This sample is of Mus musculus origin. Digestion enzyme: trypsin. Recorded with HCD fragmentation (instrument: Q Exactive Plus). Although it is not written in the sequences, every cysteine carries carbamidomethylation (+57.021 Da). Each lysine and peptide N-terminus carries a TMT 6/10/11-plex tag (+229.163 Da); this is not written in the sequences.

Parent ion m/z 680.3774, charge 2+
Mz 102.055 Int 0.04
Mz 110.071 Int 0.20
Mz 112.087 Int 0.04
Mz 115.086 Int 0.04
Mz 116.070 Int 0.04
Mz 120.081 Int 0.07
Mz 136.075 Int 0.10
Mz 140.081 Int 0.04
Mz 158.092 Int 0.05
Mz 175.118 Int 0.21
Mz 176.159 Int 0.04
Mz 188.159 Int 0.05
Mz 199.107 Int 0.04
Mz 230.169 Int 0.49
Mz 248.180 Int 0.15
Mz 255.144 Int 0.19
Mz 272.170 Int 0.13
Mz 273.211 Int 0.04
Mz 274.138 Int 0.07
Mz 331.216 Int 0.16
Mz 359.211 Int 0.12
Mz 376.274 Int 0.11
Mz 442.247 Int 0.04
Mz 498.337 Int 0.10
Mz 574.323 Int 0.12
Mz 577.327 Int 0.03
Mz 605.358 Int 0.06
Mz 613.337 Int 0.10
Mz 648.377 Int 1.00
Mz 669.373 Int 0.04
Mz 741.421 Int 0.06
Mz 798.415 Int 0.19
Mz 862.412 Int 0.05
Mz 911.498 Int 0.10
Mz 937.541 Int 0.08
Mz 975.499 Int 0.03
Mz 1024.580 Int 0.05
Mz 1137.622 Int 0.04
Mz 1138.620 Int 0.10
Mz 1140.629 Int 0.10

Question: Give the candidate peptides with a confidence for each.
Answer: EM[+15.9949]LGGEIIPR (0.99)

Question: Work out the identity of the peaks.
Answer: y1 at 175.118, y2 at 272.170, y4 at 498.337, y7 at 741.421, b1 at 359.211, b6 at 862.412, b7 at 975.499, y1-NH3 at 158.092, y2-NH3 at 255.144, y9-CH4SO at 937.541, b2-CH4SO at 442.247, b5-CH4SO at 669.373, b6-CH4SO at 798.415, b7-CH4SO at 911.498, b8-CH4SO at 1024.580, a1 at 331.216, precursor-CH4SO²⁺ at 648.377, E immonium at 102.055, R-NH3 immonium at 112.087, intact tag at 230.169

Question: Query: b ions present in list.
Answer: b1, b6 and b7.

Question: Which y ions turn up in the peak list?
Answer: y1, y2, y4 and y7.

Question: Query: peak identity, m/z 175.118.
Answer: The ion observed at m/z 175.118 is y1. It represents the last residue (R), charge 1+.